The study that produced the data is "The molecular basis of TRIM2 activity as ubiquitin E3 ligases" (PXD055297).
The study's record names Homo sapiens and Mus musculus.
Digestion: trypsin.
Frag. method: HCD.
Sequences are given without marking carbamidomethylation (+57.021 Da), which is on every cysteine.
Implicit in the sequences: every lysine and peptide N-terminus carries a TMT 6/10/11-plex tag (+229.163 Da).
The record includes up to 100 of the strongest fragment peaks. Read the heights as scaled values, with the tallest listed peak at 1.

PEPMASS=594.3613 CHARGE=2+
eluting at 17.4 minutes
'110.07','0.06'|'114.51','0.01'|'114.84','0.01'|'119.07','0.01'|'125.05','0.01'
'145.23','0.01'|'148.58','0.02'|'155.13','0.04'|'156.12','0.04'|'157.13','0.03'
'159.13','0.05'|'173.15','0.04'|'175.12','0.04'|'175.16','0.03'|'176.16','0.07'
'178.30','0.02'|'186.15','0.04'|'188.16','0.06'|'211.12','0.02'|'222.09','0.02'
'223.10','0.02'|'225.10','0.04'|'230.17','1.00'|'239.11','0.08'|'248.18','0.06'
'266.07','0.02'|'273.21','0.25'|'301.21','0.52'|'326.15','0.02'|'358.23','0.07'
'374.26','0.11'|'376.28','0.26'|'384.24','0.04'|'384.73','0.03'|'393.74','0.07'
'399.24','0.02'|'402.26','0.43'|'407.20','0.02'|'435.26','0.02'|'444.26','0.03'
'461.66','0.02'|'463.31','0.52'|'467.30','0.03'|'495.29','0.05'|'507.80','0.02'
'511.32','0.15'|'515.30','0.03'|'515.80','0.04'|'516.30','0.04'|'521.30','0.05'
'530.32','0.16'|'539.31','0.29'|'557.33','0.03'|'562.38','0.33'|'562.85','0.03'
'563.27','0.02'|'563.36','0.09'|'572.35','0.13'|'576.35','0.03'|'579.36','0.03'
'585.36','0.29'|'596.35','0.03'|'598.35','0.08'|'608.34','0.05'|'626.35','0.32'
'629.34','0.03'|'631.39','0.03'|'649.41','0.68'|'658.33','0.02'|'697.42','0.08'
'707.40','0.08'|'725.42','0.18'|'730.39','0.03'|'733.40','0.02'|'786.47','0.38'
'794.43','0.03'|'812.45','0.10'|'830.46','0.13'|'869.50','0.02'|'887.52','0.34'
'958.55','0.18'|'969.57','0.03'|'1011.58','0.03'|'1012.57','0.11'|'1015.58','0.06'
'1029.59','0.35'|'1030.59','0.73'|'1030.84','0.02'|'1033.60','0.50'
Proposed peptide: ATHSVSK - 0.99
Modified residues: only the fixed ones; Formula: C46[13C]8H92N12[15N]2O15; Calculated monoisotopic mass: 1186.7076 Da; Explained intensity: 64%; Bond coverage: 6 of 6; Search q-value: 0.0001; Protein: Netrin receptor DCC (Dcc, P70211); Species: Mus musculus; Precursor neutral mass: 1186.708 Da
Annotated peaks:
- H immonium, 110.07
- int. TH-CO, 211.12
- int. HS, 225.10
- cleaved tag, 230.17
- int. TH, 239.11
- a1, 273.21
- b1, 301.21
- int. THS, 326.15
- a2, 374.26
- y1, 376.28
- b2-H2O, 384.24
- y5-H2O^2, 384.73
- y5^2, 393.74
- b2, 402.26
- y6-H2O^2, 435.26
- y6^2, 444.26
- y2, 463.31
- a3, 511.32
- b3-H2O, 521.30
- b3, 539.31
- y3, 562.38
- prec-H2O^2, 585.36
- a4, 598.35
- b4-H2O, 608.34
- b4, 626.35
- y4, 649.41
- a5, 697.42
- b5-H2O, 707.40
- b5, 725.42
- y5, 786.47
- b6, 812.45
- y6-H2O, 869.50
- y6, 887.52